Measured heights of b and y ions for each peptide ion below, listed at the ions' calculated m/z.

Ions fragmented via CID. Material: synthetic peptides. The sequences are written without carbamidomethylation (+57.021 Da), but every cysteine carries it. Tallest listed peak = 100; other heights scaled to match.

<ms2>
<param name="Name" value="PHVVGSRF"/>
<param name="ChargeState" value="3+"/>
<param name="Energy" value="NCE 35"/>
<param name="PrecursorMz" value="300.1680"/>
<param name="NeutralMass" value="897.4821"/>
<data>
  <pt Mz="166.086" RelativeIntensity="3" ion="y(1)"/>
  <pt Mz="217.132" RelativeIntensity="31" ion="b(4)^2"/>
  <pt Mz="233.624" RelativeIntensity="10" ion="y(4)^2"/>
  <pt Mz="235.119" RelativeIntensity="24" ion="b(2)"/>
  <pt Mz="245.642" RelativeIntensity="3" ion="b(5)^2"/>
  <pt Mz="283.158" RelativeIntensity="5" ion="y(5)^2"/>
  <pt Mz="322.187" RelativeIntensity="2" ion="y(2)"/>
  <pt Mz="334.187" RelativeIntensity="24" ion="b(3)"/>
  <pt Mz="367.209" RelativeIntensity="5" ion="b(7)^2"/>
  <pt Mz="409.219" RelativeIntensity="6" ion="y(3)"/>
  <pt Mz="433.256" RelativeIntensity="5" ion="b(4)"/>
  <pt Mz="466.241" RelativeIntensity="100" ion="y(4)"/>
</data>
</ms2>

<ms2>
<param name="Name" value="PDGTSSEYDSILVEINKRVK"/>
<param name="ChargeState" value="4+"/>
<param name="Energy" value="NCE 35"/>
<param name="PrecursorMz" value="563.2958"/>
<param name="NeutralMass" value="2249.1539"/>
<data>
  <pt Mz="213.087" RelativeIntensity="1" ion="b(2)"/>
  <pt Mz="329.210" RelativeIntensity="5" ion="y(8)^3"/>
  <pt Mz="366.905" RelativeIntensity="1" ion="y(9)^3"/>
  <pt Mz="371.156" RelativeIntensity="2" ion="b(4)"/>
  <pt Mz="379.256" RelativeIntensity="2" ion="y(6)^2"/>
  <pt Mz="433.610" RelativeIntensity="4" ion="y(11)^3"/>
  <pt Mz="443.777" RelativeIntensity="2" ion="y(7)^2"/>
  <pt Mz="458.188" RelativeIntensity="5" ion="b(5)"/>
  <pt Mz="471.952" RelativeIntensity="6" ion="y(12)^3"/>
  <pt Mz="493.311" RelativeIntensity="11" ion="y(8)^2"/>
  <pt Mz="526.307" RelativeIntensity="51" ion="y(13)^3"/>
  <pt Mz="530.377" RelativeIntensity="2" ion="y(4)"/>
  <pt Mz="545.220" RelativeIntensity="26" ion="b(6)"/>
  <pt Mz="549.853" RelativeIntensity="100" ion="y(9)^2"/>
  <pt Mz="598.332" RelativeIntensity="4" ion="y(15)^3"/>
  <pt Mz="606.395" RelativeIntensity="11" ion="y(10)^2"/>
  <pt Mz="627.342" RelativeIntensity="2" ion="y(16)^3"/>
  <pt Mz="644.420" RelativeIntensity="2" ion="y(5)"/>
  <pt Mz="649.911" RelativeIntensity="28" ion="y(11)^2"/>
  <pt Mz="661.025" RelativeIntensity="2" ion="y(17)^3"/>
  <pt Mz="669.001" RelativeIntensity="3" ion="b(18)^3"/>
  <pt Mz="674.263" RelativeIntensity="31" ion="b(7)"/>
  <pt Mz="680.032" RelativeIntensity="4" ion="y(18)^3"/>
  <pt Mz="702.023" RelativeIntensity="2" ion="b(19)^3"/>
  <pt Mz="707.425" RelativeIntensity="67" ion="y(12)^2"/>
  <pt Mz="718.374" RelativeIntensity="3" ion="y(19)^3"/>
  <pt Mz="788.956" RelativeIntensity="71" ion="y(13)^2"/>
  <pt Mz="837.326" RelativeIntensity="2" ion="b(8)"/>
  <pt Mz="853.478" RelativeIntensity="4" ion="y(14)^2"/>
  <pt Mz="952.353" RelativeIntensity="3" ion="b(9)"/>
  <pt Mz="1039.385" RelativeIntensity="3" ion="b(10)"/>
  <pt Mz="1152.469" RelativeIntensity="1" ion="b(11)"/>
</data>
</ms2>

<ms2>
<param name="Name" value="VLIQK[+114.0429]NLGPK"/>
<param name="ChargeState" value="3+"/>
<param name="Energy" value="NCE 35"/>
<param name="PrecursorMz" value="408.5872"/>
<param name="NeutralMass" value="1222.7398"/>
<data>
  <pt Mz="213.160" RelativeIntensity="22" ion="b(2)"/>
  <pt Mz="244.166" RelativeIntensity="2" ion="y(2)"/>
  <pt Mz="301.187" RelativeIntensity="20" ion="y(3)"/>
  <pt Mz="326.244" RelativeIntensity="4" ion="b(3)"/>
  <pt Mz="348.724" RelativeIntensity="1" ion="b(5)^2"/>
  <pt Mz="385.730" RelativeIntensity="12" ion="y(6)^2"/>
  <pt Mz="414.271" RelativeIntensity="4" ion="y(4)"/>
  <pt Mz="449.759" RelativeIntensity="15" ion="y(7)^2"/>
  <pt Mz="454.302" RelativeIntensity="6" ion="b(4)"/>
  <pt Mz="462.287" RelativeIntensity="6" ion="b(7)^2"/>
  <pt Mz="506.301" RelativeIntensity="100" ion="y(8)^2"/>
  <pt Mz="528.314" RelativeIntensity="5" ion="y(5)"/>
  <pt Mz="562.843" RelativeIntensity="25" ion="y(9)^2"/>
  <pt Mz="770.452" RelativeIntensity="3" ion="y(6)"/>
</data>
</ms2>